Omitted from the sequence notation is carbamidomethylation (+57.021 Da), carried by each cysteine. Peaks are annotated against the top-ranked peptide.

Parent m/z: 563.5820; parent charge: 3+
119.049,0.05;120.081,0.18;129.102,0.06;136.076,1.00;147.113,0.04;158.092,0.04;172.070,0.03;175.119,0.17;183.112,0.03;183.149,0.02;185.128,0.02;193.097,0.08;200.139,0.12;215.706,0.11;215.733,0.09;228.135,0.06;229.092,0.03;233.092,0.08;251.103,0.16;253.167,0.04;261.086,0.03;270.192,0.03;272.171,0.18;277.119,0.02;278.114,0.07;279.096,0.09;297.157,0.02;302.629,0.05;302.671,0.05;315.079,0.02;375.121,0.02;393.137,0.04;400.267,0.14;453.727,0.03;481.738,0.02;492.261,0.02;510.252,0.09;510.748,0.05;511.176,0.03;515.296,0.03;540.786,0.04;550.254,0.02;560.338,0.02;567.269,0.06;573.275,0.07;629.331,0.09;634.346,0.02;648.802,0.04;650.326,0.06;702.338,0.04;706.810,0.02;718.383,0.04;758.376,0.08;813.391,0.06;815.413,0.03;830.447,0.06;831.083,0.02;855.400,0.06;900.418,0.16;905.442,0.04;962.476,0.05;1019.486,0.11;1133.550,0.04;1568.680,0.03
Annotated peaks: y1 175.119, y2 272.171, y3 400.267, y4 515.296, y5 629.331, y6 758.376, y7 905.442, y8 962.476, y8^2 481.738, y9 1019.486, y9^2 510.252, y10 1133.550, y10^2 567.269, y11^2 648.802, b3 278.114, b4 393.137, y1-NH3 158.092, internal NG 172.070, internal NGG 229.092, internal YD-CO 251.103, internal FE 277.119, internal YD 279.096, F immonium 120.081, Y immonium 136.076
Leading candidate: GGYDYNGGFENDKPR (0.99)
Elemental formula: C73H101N21O26
Precursor mass error: +0.9 ppm
Explained intensity: 59%
Bond coverage: 12 of 14
Source protein: RNA helicase (EmuJ_000098400, A0A087VY52)

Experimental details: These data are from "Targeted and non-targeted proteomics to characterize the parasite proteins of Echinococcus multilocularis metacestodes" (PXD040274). The analysed material came from Echinococcus multilocularis. The study characterises the proteome of in vitro grown Echinococcus multilocularis metacestodes, comparing vesicle tissue, vesicle fluid and conditioned culture medium, plus vesicle fluid from infected mice, and uses targeted proteomics to follow uptake of HA-tagged antigen B subunits. Sample conditions: material: metacestode vesicle tissue; method: nanoLC C18, Q Exactive, data-dependent label-free. The digestion used trypsin. Fragmentation type: HCD.